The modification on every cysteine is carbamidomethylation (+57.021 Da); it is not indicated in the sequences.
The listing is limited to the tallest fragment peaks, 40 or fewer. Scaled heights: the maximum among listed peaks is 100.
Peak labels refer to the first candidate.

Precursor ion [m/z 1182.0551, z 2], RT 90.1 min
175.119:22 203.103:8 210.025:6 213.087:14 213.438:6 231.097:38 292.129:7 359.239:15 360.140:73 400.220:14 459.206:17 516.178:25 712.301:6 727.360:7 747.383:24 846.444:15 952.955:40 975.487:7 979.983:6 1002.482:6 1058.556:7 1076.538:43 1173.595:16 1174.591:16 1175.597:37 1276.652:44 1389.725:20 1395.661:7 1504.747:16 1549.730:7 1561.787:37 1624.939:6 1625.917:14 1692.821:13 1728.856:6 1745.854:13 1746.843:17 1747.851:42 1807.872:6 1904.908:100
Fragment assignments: y17 1904.908, b3 360.140, y11 1276.652, y9 1076.538, y17++ 952.955, b2 231.097, y14 1561.787, y10 1175.597, internal PDMGN(+0.98) 516.178, y6 747.383, y1 175.119, y12 1389.725, b4 459.206, y13 1504.747, y3 359.239, y7 846.444, b2-H2O 213.087, y15 1692.821, a2 203.103, y8 975.487, y16 1807.872, y18++ 1002.482
Rank 1: TEEVPDMGN(+0.98)LTVTEVSWDALR
Match probability: 99%
Also possible: nothing close
Modified residues: deamidation on N9; Calculated monoisotopic mass: 2362.0999 Da; Share of listed intensity explained: 76%; Bonds covered: 16 of 20; Protein match: Tenascin (TNC, P24821); Measured neutral mass: 2362.096 Da; Order taken from the database: T1-E2, S16-D18, A19-L20

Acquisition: The specimen is from Homo sapiens. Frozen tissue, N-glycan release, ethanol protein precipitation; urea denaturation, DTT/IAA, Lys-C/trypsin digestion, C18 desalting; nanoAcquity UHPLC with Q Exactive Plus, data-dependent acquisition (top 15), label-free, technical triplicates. Fragment ions were generated by HCD.